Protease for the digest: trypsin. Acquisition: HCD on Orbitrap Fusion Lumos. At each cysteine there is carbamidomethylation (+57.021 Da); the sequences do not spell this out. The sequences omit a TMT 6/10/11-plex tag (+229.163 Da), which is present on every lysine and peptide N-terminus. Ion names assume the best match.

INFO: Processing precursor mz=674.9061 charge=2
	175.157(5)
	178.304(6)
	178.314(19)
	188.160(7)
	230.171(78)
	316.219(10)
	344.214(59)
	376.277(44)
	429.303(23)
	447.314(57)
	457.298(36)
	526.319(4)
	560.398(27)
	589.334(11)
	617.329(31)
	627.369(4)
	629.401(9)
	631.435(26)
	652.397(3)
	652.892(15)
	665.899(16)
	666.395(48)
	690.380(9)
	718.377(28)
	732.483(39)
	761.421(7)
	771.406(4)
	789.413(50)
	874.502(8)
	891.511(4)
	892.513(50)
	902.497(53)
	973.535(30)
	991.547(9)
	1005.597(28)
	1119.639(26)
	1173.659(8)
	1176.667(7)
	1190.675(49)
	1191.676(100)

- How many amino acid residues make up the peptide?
  Its length is 8 residues.

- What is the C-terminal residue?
  K, lysine.

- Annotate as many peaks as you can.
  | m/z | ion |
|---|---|
| 376.277 | y1 +K |
| 447.314 | y2 +A |
| 560.398 | y3 +I |
| 631.435 | y4 +A |
| 316.219 | y4^2 |
| 732.483 | y5 +T |
| 892.513 | y6 +C |
| 1005.597 | y7 +L |
| 344.214 | b1 +N |
| 457.298 | b2 +L |
| 617.329 | b3 +C |
| 718.377 | b4 +T |
| 789.413 | b5 +A |
| 902.497 | b6 +I |
| 973.535 | b7 +A |
| 874.502 | y6-H2O |
| 771.406 | b5-H2O |
| 429.303 | a2 |
| 589.334 | a3 |
| 690.380 | a4 |
| 761.421 | a5 |
| 665.899 | parent-H2O^2 |
| 666.395 | parent-NH3^2 |
| 230.171 | cleaved tag |

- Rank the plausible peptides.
  1. NLCTAIAK (99%)

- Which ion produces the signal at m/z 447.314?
  mz=447.314; ion=y2; description=the last 2 residues (AK), charge 1+